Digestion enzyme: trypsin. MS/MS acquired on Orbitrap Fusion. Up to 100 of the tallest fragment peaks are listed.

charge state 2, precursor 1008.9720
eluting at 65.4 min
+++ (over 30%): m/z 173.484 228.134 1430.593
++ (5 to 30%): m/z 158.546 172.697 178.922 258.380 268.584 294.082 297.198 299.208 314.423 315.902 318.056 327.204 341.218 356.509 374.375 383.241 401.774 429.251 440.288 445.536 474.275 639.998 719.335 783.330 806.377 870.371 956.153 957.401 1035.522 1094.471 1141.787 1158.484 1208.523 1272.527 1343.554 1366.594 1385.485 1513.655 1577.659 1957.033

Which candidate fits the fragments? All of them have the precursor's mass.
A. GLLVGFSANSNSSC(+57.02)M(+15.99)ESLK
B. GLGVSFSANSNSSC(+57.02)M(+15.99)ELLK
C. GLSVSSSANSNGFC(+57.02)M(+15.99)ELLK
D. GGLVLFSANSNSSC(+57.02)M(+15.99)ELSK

D (GGLVLFSANSNSSC(+57.02)M(+15.99)ELSK). How many b and y ions match? 9 for A, 2 for B, 0 for C and 11 for D.

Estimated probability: 0.99
Assigned peaks: y6 at 783.330 | y7 at 870.371 | y8 at 957.401 | y10 at 1158.484 | y11 at 1272.527 | y12 at 1343.554 | y13 at 1430.593 | y14 at 1577.659 | b3 at 228.134 | b4 at 327.204 | b5 at 440.288 | y6-CH4SO at 719.335 | y7-CH4SO at 806.377 | y11-CH4SO at 1208.523 | y13-CH4SO at 1366.594 | y14-CH4SO at 1513.655 | a4 at 299.208